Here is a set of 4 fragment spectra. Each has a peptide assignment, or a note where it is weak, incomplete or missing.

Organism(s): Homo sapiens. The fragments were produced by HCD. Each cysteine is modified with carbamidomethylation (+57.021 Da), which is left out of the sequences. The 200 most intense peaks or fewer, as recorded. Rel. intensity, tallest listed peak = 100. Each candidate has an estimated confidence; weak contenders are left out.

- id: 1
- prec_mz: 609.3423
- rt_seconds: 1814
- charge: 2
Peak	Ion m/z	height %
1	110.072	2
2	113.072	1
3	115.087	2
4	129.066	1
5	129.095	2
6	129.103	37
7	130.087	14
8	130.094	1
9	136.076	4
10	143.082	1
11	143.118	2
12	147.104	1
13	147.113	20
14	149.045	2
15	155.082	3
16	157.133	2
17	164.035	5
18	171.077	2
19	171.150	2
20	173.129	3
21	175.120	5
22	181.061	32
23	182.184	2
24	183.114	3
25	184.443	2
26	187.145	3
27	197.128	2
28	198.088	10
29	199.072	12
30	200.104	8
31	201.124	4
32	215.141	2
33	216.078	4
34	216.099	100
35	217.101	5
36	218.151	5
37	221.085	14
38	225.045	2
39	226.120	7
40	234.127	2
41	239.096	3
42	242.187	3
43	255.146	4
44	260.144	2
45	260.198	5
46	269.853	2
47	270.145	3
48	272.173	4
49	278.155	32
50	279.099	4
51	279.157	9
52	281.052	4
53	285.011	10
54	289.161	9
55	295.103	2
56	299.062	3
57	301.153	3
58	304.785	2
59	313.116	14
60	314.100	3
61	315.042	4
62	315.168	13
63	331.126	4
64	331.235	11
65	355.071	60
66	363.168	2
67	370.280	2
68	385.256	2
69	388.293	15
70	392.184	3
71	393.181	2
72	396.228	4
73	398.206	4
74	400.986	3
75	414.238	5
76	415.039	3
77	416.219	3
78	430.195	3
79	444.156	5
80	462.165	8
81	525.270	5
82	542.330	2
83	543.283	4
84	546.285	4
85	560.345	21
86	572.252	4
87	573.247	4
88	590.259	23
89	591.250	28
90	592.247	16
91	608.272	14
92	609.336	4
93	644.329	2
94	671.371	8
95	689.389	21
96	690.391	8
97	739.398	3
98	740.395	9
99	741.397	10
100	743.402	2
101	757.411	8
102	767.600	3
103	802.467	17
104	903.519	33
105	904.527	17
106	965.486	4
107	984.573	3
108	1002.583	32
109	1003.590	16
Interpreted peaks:
129.103 → y1-H2O
130.087 → y1-NH3
147.113 → y1
198.088 → b2-H2O
199.072 → b2-NH3
216.099 → b2
217.101 → b2 13C
242.187 → y2-H2O
260.198 → y2
301.153 → internal-GDK
315.168 → b3
370.280 → y3-H2O
388.293 → y3
398.206 → b4-H2O
414.238 → internal-GDKL
416.219 → b4
430.195 → internal-EGDK
542.330 → y5-H2O
560.345 → y5
671.371 → y6-H2O
689.389 → y6
690.391 → y6 13C
802.467 → y7
903.519 → y8
904.527 → y8 13C
984.573 → y9-H2O
1002.583 → y9
1003.590 → y9 13C
Peptide: SQVTLEGDKLK - 99%
Precursor mass error: +3.1 ppm
Share of listed intensity explained: 46%

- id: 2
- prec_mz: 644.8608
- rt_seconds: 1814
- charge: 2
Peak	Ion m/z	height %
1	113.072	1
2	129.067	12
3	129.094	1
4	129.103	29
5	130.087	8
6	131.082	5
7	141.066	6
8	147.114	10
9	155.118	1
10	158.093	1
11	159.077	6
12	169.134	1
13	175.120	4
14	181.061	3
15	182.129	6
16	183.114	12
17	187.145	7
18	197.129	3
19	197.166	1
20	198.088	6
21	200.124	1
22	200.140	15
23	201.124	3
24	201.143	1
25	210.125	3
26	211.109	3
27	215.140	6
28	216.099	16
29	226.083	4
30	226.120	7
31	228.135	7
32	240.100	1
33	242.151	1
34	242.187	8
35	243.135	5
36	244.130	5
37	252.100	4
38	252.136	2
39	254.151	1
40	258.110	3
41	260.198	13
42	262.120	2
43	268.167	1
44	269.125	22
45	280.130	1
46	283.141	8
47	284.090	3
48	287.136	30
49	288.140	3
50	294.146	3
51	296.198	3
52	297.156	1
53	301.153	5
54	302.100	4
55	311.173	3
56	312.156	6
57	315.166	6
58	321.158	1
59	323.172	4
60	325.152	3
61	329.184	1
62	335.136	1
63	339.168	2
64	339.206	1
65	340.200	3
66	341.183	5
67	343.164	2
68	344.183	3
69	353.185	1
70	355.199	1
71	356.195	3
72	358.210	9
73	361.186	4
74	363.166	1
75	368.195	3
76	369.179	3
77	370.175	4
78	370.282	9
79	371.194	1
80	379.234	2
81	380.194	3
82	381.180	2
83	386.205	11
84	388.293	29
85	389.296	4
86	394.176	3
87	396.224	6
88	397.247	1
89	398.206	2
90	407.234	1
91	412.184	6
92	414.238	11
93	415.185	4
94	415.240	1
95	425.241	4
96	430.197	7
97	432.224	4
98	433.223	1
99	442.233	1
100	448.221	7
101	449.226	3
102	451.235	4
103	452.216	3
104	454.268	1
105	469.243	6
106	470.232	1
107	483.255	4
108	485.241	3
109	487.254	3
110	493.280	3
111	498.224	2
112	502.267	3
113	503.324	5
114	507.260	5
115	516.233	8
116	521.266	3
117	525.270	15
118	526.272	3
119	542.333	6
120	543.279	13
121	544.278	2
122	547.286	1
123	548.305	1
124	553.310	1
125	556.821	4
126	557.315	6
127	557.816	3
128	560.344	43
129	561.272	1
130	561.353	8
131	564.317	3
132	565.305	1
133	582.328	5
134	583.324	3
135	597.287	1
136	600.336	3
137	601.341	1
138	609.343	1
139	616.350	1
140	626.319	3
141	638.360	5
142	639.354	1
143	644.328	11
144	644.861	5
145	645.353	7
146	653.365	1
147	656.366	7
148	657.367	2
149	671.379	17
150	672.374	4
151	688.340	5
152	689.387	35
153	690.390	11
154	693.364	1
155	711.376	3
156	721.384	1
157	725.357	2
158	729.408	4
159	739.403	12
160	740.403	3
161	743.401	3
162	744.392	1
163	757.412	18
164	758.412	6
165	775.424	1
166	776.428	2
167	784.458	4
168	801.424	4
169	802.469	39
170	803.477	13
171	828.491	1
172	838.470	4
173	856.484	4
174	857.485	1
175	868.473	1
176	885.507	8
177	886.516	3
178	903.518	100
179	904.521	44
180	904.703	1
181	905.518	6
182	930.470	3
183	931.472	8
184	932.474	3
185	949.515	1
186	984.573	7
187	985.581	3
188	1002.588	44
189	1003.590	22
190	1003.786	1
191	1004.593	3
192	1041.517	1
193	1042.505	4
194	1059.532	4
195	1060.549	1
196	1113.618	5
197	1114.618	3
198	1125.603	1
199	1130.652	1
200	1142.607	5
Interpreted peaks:
129.103 → y1-H2O
130.087 → y1-NH3
131.082 → a2
141.066 → b2-H2O
147.114 → y1
159.077 → b2
183.114 → internal-VT-H2O
187.145 → internal-TL-CO
197.129 → internal-TL-H2O
198.088 → internal-SQ-H2O
200.140 → internal-QV-CO
201.124 → internal-VT
201.143 → internal-QV-CO 13C
215.140 → internal-TL
216.099 → internal-SQ
228.135 → internal-QV
242.187 → y2-H2O
243.135 → internal-LE
244.130 → internal-DK
260.198 → y2
269.125 → b3-H2O
284.090 → internal-EGD-H2O
287.136 → b3
288.140 → b3 13C
297.156 → internal-SQV-H2O
301.153 → internal-GDK
302.100 → internal-EGD
311.173 → internal-QVT-H2O
315.166 → internal-SQV
329.184 → internal-QVT
344.183 → internal-TLE
358.210 → a4
368.195 → b4-H2O
369.179 → b4-NH3
370.282 → y3-H2O
386.205 → b4
388.293 → y3
389.296 → y3 13C
414.238 → internal-GDKL
415.185 → internal-LEGD
415.240 → internal-GDKL 13C
430.197 → internal-EGDK
469.243 → b5-H2O
470.232 → b5-NH3
487.254 → b5
493.280 → y9-NH3²⁺
503.324 → y4
542.333 → y5-H2O
556.821 → y10-H2O²⁺
557.315 → y10-NH3²⁺
557.816 → y10-NH3²⁺ 13C
560.344 → y5
561.353 → y5 13C
582.328 → b6-H2O
600.336 → b6
601.341 → b6 13C
609.343 → y11²⁺
644.861 → prec²⁺
671.379 → y6-H2O
689.387 → y6
690.390 → y6 13C
711.376 → b7-H2O
784.458 → y7-H2O
802.469 → y7
803.477 → y7 13C
885.507 → y8-H2O
886.516 → y8-H2O 13C
903.518 → y8
904.521 → y8 13C
905.518 → y8 13C2
984.573 → y9-H2O
985.581 → y9-H2O 13C
1002.588 → y9
1003.590 → y9 13C
1004.593 → y9 13C2
1113.618 → y10-NH3
1114.618 → a11
1130.652 → y10
1142.607 → b11
Peptide: ASQVTLEGDKLK - 99%
Precursor mass error: +2.8 ppm
Share of listed intensity explained: 68%

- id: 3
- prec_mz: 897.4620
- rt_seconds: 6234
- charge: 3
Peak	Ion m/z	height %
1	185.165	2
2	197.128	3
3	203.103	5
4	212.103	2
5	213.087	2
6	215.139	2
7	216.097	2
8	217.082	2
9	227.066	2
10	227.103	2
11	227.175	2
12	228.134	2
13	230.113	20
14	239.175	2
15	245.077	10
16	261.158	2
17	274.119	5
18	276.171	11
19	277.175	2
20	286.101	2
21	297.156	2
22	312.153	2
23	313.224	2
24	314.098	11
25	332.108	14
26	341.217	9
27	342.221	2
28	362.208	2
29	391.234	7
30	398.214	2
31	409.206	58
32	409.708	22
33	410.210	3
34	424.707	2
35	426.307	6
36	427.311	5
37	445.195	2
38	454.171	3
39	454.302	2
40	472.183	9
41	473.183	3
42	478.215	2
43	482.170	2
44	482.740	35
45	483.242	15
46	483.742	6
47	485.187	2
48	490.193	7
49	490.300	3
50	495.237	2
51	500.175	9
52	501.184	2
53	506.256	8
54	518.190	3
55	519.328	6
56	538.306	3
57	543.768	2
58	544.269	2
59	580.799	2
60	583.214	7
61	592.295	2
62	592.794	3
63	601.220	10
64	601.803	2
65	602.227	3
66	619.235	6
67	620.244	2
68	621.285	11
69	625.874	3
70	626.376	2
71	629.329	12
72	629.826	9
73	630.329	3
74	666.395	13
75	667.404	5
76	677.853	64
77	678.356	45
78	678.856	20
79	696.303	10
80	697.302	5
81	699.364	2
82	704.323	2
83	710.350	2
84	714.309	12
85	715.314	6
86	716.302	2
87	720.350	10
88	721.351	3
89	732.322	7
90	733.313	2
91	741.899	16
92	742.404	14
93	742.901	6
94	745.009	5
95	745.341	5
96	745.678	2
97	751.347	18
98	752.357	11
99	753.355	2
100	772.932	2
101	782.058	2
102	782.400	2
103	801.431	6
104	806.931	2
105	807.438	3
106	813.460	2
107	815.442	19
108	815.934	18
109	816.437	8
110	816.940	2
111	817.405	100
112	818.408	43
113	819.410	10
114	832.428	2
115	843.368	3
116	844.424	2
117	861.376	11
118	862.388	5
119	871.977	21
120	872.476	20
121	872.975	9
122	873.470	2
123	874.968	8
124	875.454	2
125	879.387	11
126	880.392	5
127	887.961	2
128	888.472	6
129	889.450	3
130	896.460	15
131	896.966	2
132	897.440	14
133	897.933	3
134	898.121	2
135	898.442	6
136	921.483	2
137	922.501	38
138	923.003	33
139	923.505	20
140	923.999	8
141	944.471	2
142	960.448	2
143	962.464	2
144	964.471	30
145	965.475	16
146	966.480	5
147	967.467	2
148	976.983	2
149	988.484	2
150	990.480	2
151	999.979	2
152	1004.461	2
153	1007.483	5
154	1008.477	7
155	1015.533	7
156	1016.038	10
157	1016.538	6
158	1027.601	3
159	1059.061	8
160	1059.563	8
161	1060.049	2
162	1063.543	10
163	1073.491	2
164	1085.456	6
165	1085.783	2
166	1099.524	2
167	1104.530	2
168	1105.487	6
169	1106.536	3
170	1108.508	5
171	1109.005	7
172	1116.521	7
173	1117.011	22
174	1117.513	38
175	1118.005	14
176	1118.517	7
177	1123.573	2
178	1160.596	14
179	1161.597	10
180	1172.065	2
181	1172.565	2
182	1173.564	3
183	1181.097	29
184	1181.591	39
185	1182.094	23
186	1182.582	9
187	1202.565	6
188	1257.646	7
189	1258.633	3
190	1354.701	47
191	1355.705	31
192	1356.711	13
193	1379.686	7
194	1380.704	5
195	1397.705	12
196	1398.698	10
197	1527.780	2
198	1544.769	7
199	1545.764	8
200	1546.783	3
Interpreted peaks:
197.128 → internal-PV
215.139 → internal-TL
217.082 → internal-ED-CO
227.066 → internal-ED-H2O
230.113 → b4²⁺
245.077 → internal-ED
261.158 → internal-LF
274.119 → internal-SW
276.171 → internal-FK
277.175 → internal-FK 13C
312.153 → internal-PVD
314.098 → internal-EDS-H2O
332.108 → internal-EDS
362.208 → internal-TLF
391.234 → internal-PPPV
409.206 → y8²⁺
409.708 → y8²⁺ 13C
410.210 → y8²⁺ 13C2
482.740 → y9²⁺
483.242 → y9²⁺ 13C
483.742 → y9²⁺ 13C2
490.193 → internal-DSWT
490.300 → internal-TLFK
506.256 → y5
518.190 → internal-EDSW
538.306 → internal-PPPVF
580.799 → y11²⁺
621.285 → y6
629.329 → y12²⁺
629.826 → y12²⁺ 13C
630.329 → y12²⁺ 13C2
677.853 → y13²⁺
678.356 → y13²⁺ 13C
678.856 → y13²⁺ 13C2
720.350 → y7
721.351 → y7 13C
741.899 → y14²⁺
742.404 → y14²⁺ 13C
742.901 → y14²⁺ 13C2
815.442 → y15²⁺
817.405 → y8
818.408 → y8 13C
819.410 → y8 13C2
871.977 → y16²⁺
872.476 → y16²⁺ 13C
872.975 → y16²⁺ 13C2
873.470 → y16²⁺ 13C3
922.501 → y17²⁺
923.003 → y17²⁺ 13C
923.505 → y17²⁺ 13C2
923.999 → y17²⁺ 13C3
964.471 → y9
965.475 → y9 13C
966.480 → y9 13C2
1015.533 → y18²⁺
1016.038 → y18²⁺ 13C
1016.538 → y18²⁺ 13C2
1059.061 → y19²⁺
1059.563 → y19²⁺ 13C
1063.543 → y10
1160.596 → y11
1161.597 → y11 13C
1181.097 → y21²⁺
1181.591 → y21²⁺ 13C
1182.094 → y21²⁺ 13C2
1257.646 → y12
1354.701 → y13
1355.705 → y13 13C
1356.711 → y13 13C2
Peptide: [Carbamyl]-ASKEDSWTLFKPPPVFPVDNSSAK - 80%; ASK[Carbamyl]EDSWTLFKPPPVFPVDNSSAK - 10%
The site of the modification is ambiguous.

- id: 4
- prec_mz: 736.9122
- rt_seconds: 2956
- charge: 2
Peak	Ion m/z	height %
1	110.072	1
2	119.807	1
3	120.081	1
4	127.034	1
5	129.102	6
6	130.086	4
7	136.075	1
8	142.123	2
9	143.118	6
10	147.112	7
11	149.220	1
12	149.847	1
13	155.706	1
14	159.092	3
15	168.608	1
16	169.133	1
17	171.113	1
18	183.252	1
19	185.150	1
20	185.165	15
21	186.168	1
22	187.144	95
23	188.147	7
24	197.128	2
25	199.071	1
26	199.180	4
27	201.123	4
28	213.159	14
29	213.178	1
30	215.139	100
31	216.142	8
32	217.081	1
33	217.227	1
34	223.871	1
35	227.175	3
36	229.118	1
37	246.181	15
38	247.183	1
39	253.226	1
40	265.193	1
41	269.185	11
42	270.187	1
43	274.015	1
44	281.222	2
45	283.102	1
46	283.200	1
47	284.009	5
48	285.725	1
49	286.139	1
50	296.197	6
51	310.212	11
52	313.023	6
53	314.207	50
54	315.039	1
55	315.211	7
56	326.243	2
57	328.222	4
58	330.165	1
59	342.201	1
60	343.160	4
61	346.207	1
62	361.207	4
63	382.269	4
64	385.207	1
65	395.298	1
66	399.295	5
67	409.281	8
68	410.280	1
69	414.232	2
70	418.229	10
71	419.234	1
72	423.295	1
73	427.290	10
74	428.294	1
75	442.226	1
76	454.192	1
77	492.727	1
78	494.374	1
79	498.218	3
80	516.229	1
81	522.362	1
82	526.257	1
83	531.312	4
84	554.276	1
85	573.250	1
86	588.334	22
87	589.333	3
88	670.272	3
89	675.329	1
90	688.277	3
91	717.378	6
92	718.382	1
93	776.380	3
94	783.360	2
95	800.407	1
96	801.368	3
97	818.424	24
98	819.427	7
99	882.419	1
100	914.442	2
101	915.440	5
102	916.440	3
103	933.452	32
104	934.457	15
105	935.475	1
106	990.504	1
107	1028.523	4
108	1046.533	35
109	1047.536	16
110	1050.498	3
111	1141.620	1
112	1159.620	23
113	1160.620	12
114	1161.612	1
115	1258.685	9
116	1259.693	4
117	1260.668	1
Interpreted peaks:
129.102 → y1-H2O
130.086 → y1-NH3
143.118 → internal-GL-CO
147.112 → y1
171.113 → internal-GL
185.165 → internal-LV-CO
186.168 → internal-LV-CO 13C
187.144 → a2
188.147 → a2 13C
197.128 → b2-H2O
199.071 → internal-DT-H2O
199.180 → internal-LL-CO
201.123 → internal-LD-CO
213.159 → internal-LV
215.139 → b2
216.142 → b2 13C
217.081 → internal-DT
227.175 → internal-LL
229.118 → internal-LD
246.181 → y2
247.183 → y2 13C
286.139 → internal-LGD
296.197 → b3-H2O
314.207 → b3
315.211 → b3 13C
326.243 → internal-LVL
330.165 → internal-LDT
342.201 → internal-LLD
343.160 → internal-GLGD
361.207 → y3
385.207 → internal-LGDV
399.295 → a4
409.281 → b4-H2O
410.280 → b4-H2O 13C
418.229 → y4
419.234 → y4 13C
427.290 → b4
428.294 → b4 13C
522.362 → b5-H2O
531.312 → y5
588.334 → y6
589.333 → y6 13C
717.378 → y7
718.382 → y7 13C
800.407 → y8-H2O
818.424 → y8
819.427 → y8 13C
915.440 → y9-H2O
916.440 → y9-H2O 13C
933.452 → y9
934.457 → y9 13C
1028.523 → y10-H2O
1046.533 → y10
1047.536 → y10 13C
1159.620 → y11
1160.620 → y11 13C
1258.685 → y12
1259.693 → y12 13C
Peptide: TLVLLDTEGLGDVK - 99%
Precursor mass error: -2.4 ppm
Share of listed intensity explained: 86%